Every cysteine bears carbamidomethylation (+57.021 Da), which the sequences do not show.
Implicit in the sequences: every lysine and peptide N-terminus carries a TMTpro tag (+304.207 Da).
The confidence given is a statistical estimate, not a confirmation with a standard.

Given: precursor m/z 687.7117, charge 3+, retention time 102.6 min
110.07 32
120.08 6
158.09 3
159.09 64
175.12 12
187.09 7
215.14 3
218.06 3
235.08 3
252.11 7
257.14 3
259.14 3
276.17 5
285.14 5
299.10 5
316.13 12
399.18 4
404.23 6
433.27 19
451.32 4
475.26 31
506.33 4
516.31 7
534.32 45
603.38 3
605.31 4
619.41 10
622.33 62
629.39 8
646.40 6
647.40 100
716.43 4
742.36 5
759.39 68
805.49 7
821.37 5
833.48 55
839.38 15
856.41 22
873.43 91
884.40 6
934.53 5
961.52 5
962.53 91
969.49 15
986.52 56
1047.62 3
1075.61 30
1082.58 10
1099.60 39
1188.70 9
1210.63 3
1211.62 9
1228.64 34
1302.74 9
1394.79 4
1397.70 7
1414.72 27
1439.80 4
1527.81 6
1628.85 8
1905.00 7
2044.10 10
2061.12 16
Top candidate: QTLWELLNHFAQTR
Confidence: secure, 99%
Calculated mass: 2060.1128 Da; Bonds covered: 13 of 13; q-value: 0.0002; Residues whose order the peaks leave open: none
Peak identities:
110.07 → imm. H
120.08 → imm. F
158.09 → y(1)-NH3
159.09 → imm. W
175.12 → y(1)
215.14 → internal-TL
252.11 → internal-NH
257.14 → internal-HF-CO
259.14 → y(2)-NH3
276.17 → y(2)
285.14 → internal-HF
316.13 → internal-WE
399.18 → internal-NHF
404.23 → y(3)
433.27 → b(1)
475.26 → y(4)
506.33 → a(2)
516.31 → b(2)-H2O
534.32 → b(2)
605.31 → y(5)-NH3
619.41 → a(3)
622.33 → y(5)
629.39 → b(3)-H2O
647.40 → b(3)
742.36 → y(6)-NH3
759.39 → y(6)
805.49 → a(4)
833.48 → b(4)
856.41 → y(7)-NH3
873.43 → y(7)
934.53 → a(5)
962.53 → b(5)
969.49 → y(8)-NH3
986.52 → y(8)
1047.62 → a(6)
1075.61 → b(6)
1082.58 → y(9)-NH3
1099.60 → y(9)
1188.70 → b(7)
1210.63 → y(10)-H2O
1211.62 → y(10)-NH3
1228.64 → y(10)
1302.74 → b(8)
1397.70 → y(11)-NH3
1414.72 → y(11)
1439.80 → b(9)
1527.81 → y(12)
1628.85 → y(13)
2061.12 → precursor

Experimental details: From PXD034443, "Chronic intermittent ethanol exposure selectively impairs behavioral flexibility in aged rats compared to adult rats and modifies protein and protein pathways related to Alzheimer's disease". The biological source of the sample is Rattus norvegicus. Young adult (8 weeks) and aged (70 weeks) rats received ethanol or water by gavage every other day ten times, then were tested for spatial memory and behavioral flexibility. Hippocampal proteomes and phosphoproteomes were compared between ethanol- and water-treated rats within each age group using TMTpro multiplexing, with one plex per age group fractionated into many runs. Experimental condition: material: hippocampus; time: young adult (8 weeks old at start); tmt mix: ethanol gavage and water gavage rats; fraction: 5. Proteolytic enzyme: trypsin. The peptides were measured on Q Exactive HF.